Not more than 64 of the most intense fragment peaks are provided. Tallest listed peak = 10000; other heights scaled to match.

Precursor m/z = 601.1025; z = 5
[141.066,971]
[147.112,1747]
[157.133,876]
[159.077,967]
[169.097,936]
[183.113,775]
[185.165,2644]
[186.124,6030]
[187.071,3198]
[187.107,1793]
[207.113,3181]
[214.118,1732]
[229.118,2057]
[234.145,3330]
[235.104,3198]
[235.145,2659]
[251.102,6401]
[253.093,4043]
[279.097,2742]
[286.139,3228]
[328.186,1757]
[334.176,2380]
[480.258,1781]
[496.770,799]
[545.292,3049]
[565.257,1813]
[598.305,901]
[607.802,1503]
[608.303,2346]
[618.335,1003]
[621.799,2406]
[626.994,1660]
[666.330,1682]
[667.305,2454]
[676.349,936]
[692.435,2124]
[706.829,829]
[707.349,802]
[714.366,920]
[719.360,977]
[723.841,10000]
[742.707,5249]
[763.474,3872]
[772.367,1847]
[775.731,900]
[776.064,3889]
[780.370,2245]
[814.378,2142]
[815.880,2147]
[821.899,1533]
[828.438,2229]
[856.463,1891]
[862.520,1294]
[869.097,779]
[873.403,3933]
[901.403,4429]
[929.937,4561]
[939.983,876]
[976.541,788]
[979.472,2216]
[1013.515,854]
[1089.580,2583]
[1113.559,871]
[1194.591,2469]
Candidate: ADVLDYVAEFSHVESLHPHNAVSHISK (confidence 90%)
PTMs: none | Chemical formula: C134H201N37O42 | Precursor error: +1.0 ppm | Protein match: GTP cyclohydrolase FolE2 (folE2, Q6MKE9) | Position in protein: 271-297 | Organism: Bdellovibrio bacteriovorus | Order taken from the database: A1-D2, L4-Y6, A8-E9, S11-V13, E14-H17, H19-I25
Explained peaks:
147.112 → y(1)
159.077 → a(2)
187.071 → b(2)
234.145 → y(2)
286.139 → b(3)
328.186 → int DVL
334.176 → int YVA
496.770 → y(9)++
545.292 → y(10)++
626.994 → y(17)+++
723.841 → b(13)++
742.707 → y(20)+++
775.731 → y(21)+++
939.983 → y(17)++
1013.515 → y(18)++
1089.580 → y(10)
1113.559 → y(20)++

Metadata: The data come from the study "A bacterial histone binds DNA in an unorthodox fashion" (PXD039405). Whole cell extracts or sucrose-gradient fractions digested with LysC/trypsin (iST PreOmics kit); nano-LC C18 with DMSO/formic acid gradients; data-dependent positive mode on Q Exactive (HCD) or LTQ Orbitrap Velos (CID); MaxQuant label-free quantification. Sample conditions: organism: Bdellovibrio bacteriovorus; material: cells; extract: whole cell extract; method: Q Exactive, HCD, 120 min gradient. Proteins were cut into peptides with trypsin. The peptide ions were fragmented by HCD.